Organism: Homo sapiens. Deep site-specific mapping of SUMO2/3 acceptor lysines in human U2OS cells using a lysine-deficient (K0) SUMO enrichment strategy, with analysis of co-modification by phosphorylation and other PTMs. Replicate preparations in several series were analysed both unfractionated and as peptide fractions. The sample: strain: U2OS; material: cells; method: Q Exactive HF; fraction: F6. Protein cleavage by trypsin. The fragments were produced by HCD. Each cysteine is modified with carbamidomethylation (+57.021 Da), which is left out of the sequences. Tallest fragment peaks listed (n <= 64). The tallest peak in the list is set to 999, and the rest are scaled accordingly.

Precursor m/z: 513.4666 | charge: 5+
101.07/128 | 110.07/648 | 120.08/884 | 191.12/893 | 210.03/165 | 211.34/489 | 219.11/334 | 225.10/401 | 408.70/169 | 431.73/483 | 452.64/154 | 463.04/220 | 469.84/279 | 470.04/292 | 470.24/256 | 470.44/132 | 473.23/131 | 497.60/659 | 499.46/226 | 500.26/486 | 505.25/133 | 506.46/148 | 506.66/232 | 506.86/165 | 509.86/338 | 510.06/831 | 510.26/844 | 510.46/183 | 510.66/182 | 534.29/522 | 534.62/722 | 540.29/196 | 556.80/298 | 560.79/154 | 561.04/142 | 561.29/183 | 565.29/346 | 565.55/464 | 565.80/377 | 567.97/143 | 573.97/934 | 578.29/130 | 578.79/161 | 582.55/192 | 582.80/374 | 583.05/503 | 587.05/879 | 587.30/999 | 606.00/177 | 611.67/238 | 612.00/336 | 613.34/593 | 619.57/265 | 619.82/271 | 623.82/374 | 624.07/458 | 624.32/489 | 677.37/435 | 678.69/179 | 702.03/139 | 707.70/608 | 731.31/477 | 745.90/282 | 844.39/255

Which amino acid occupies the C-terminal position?
Arginine, written R.

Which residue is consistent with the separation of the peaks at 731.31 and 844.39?
A residue mass of 113.08, that of leucine or isoleucine (L/I), matches the observed gap of 113.08.

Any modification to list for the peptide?
The answer is no.

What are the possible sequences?
AFSHSSNLTQHQLLHTGERPFR
Match probability: 99%

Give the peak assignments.
101.07 (imm(Q)) | 110.07 (imm(H)) | 120.08 (imm(F)) | 191.12 (a2) | 219.11 (b2) | 225.10 (int. SH) | 431.73 (y7^2+) | 469.84 (y20^5+) | 470.04 (y20^5+ isotope) | 470.24 (y20^5+ 2nd isotope) | 470.44 (y20^5+ 3rd isotope) | 473.23 (b9^2+) | 497.60 (y12^3+) | 500.26 (y8^2+) | 509.86 (p-H2O^5+) | 510.06 (p-NH3^5+) | 510.26 (p-NH3^5+ isotope) | 510.46 (p-NH3^5+ 2nd isotope) | 510.66 (p-NH3^5+ 3rd isotope) | 540.29 (y13^3+) | 556.80 (y9^2+) | 573.97 (y14^3+) | 611.67 (y15^3+) | 612.00 (y15^3+ isotope) | 613.34 (y10^2+) | 677.37 (y11^2+) | 678.69 (y17^3+) | 707.70 (y18^3+) | 731.31 (b7) | 745.90 (y12^2+) | 844.39 (b8)